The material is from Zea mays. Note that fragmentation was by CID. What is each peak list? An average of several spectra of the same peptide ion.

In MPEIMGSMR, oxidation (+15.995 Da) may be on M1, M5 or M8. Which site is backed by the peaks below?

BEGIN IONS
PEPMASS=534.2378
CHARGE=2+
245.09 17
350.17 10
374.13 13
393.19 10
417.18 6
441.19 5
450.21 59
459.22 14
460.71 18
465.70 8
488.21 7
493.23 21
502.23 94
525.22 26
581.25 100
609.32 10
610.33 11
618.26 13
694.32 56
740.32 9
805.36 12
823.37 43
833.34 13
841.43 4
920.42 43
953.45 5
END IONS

The modification is assigned to M1: M(ox)PEIMGSMR. The site that agrees with y5 at 581.25, y6 at 694.32 and y8 at 920.42 is M1 and not M5. y4 at 450.21, y5 at 581.25 and y6 at 694.32 can be matched with the modification on M1, but not with it on M8.

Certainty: very strong, 99%
Ion assignments:
393.19 y3
450.21 y4
581.25 y5
694.32 y6
823.37 y7
920.42 y8
460.71 y8²⁺
245.09 b2
374.13 b3
618.26 b5
805.36 y7-H2O
502.23 p-CH4SO²⁺
525.22 p-H2O²⁺